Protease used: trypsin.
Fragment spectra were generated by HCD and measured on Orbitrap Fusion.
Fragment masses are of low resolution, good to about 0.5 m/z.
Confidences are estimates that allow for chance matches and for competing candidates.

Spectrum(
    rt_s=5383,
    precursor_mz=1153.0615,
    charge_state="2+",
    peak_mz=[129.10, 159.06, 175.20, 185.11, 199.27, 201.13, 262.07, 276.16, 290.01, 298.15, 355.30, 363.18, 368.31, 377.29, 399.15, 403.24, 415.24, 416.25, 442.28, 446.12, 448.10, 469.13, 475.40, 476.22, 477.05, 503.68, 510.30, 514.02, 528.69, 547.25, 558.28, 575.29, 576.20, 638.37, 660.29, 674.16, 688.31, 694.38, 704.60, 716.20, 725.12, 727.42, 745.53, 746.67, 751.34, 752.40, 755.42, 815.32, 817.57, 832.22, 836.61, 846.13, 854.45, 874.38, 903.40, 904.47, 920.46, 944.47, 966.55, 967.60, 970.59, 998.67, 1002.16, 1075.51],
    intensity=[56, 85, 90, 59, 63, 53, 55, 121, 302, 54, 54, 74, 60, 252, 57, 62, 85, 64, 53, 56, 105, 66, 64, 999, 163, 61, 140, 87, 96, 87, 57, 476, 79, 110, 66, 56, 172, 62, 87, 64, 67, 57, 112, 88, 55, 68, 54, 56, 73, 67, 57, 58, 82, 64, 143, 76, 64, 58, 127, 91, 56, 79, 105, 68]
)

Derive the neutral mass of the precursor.
2304.108 Da [(m/z − 1.00728) × 2].

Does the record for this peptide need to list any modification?
Yes, the peptide has carbamidomethylation on C1.

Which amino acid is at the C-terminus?
The residue is arginine (R).

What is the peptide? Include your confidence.
C(cam)EWVLEGGAIDGDGTGLVVTTR 0.99

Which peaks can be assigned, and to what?
476.22 → y4 or b3
575.29 → y5 or b4
290.01 → b2
377.29 → y3
688.31 → b5 or y6
903.40 → y9 or a8
276.16 → y2
745.53 → y7
1002.16 → b9
448.10 → a3
175.20 → y1
547.25 → a4
159.06 → Imm-W
1075.51 → y11
660.29 → a5
874.38 → b7
727.42 → y7-H2O
262.07 → a2

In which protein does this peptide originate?
Agmatine deiminase family protein (N4G62_13685, A0ABU5LTP6, Sphingomonas sanguinis), residues 134 to 155.